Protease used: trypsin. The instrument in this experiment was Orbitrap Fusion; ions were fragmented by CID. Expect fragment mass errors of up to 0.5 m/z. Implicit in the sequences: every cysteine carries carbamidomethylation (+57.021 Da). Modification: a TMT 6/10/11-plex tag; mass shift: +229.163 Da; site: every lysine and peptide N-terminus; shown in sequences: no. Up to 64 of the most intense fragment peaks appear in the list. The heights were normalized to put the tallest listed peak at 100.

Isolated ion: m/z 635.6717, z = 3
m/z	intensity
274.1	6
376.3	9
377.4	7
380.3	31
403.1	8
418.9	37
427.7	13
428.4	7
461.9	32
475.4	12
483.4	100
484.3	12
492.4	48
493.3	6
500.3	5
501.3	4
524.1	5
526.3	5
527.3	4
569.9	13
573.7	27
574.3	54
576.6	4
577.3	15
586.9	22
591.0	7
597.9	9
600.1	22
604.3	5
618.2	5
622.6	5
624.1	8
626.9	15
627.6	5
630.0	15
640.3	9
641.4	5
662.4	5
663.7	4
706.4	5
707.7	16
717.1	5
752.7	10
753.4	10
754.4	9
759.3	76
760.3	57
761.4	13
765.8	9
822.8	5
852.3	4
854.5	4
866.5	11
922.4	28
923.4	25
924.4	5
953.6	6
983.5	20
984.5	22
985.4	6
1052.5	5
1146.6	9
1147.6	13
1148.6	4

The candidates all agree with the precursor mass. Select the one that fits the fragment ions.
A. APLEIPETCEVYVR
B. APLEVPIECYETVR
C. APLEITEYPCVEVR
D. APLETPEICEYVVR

APLEITEYPCVEVR, candidate C. Per candidate, the matched b and y ions number 5 for A, 3 for B, 15 for C and 3 for D.

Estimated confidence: 0.99
Fragment assignments: 274.1 y2, 380.3 y6++ or b2-H2O, 403.1 y3, 461.9 y7++, 483.4 a3 or b7-H2O++, 492.4 b7++, 526.3 y8++, 574.3 b8++, 630.0 parent-H2O+++, 640.3 b4, 641.4 b4 iso1, 662.4 y5, 759.3 y6, 854.5 b6, 922.4 y7, 983.5 b7, 1146.6 b8